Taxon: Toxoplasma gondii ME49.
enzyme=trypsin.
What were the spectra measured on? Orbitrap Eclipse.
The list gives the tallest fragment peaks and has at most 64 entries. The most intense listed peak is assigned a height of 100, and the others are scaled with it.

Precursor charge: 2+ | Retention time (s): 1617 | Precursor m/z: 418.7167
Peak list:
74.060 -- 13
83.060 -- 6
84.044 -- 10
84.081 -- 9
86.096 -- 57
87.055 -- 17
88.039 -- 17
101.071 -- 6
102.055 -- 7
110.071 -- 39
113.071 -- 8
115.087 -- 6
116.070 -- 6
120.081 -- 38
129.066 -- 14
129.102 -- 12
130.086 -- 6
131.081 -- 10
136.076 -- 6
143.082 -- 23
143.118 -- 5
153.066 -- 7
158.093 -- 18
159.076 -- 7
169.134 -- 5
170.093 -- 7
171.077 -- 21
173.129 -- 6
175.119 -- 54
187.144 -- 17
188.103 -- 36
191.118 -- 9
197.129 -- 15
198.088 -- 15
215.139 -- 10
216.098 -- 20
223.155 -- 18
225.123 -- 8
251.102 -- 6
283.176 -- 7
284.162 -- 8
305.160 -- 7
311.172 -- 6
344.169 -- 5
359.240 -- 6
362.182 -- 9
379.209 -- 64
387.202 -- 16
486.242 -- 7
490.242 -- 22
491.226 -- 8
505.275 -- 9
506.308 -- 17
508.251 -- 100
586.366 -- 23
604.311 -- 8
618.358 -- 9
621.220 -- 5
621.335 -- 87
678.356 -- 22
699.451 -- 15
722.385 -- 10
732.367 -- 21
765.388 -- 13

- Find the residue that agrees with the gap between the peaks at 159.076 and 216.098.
  They sit 57.022 apart, and that matches glycine (G) (residue mass 57.021).

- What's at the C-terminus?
  Arginine (R).

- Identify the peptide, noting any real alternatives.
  {"ASGDFLAR": "99%"}

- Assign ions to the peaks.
  Imm-L/I 86.096; Imm-D 88.039; Imm-F 120.081; a2+ 131.081; y1-NH3+ 158.093; b2+ 159.076; y1+ 175.119; a3+ 188.103; b3-H2O+ 198.088; b3+ 216.098; y5++ 311.172; y3+ 359.240; y4+ 506.308; y5-NH3+ 604.311; y5+ 621.335; y6+ 678.356; y7+ 765.388

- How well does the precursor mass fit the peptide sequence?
  The m/z calculates to 418.7167, so the error is 0.0 ppm.